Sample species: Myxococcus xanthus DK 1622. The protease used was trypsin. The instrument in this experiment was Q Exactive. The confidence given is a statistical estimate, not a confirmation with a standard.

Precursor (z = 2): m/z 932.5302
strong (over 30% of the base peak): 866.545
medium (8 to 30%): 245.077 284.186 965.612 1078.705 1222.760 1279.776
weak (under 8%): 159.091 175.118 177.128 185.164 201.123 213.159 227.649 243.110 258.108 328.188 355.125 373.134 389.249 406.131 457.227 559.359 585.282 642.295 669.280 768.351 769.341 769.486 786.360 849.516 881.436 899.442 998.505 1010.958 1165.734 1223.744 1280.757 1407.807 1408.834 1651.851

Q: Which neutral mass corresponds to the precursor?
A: By the relation M = (m/z − 1.00728) × 2, M is 1863.046 Da.

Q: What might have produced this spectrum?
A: LVDEQGGSLVPPLAVTLR, 0.99

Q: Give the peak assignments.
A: {"y1": 175.118, "y3": 389.249, "y5": 559.359, "y7": 769.486, "y8": 866.545, "y9": 965.612, "y10": 1078.705, "y11": 1165.734, "y12": 1222.760, "y13": 1279.776, "y14": 1407.807, "b2": 213.159, "b3": 328.188, "b4": 457.227, "b5": 585.282, "b8": 786.360, "b9": 899.442, "b10": 998.505, "y8-NH3": 849.516, "b8-H2O": 768.351, "b8-NH3": 769.341, "b9-H2O": 881.436, "a2": 185.164, "int(SL)": 201.123, "int(QGG)": 243.110, "int(DE)": 245.077, "int(EQ)": 258.108, "int(DEQ-H2O)": 355.125, "int(DEQ)": 373.134}